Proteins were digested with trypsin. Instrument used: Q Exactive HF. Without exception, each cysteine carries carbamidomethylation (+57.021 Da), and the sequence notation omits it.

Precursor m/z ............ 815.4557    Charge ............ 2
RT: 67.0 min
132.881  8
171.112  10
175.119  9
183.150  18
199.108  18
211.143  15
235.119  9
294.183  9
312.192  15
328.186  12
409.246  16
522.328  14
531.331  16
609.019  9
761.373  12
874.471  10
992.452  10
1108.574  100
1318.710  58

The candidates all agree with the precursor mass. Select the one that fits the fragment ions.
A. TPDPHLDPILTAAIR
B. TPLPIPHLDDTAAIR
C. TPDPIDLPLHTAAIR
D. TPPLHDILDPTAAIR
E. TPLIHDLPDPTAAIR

Answer: B

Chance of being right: 0.99
Peak labels:
171.112 → a2
175.119 → y1
183.150 → int PL-CO
199.108 → b2
211.143 → int PL
235.119 → int PH
294.183 → b3-H2O
312.192 → b3
409.246 → b4
522.328 → b5
531.331 → y5
761.373 → y7
874.471 → y8
1108.574 → y10
1318.710 → y12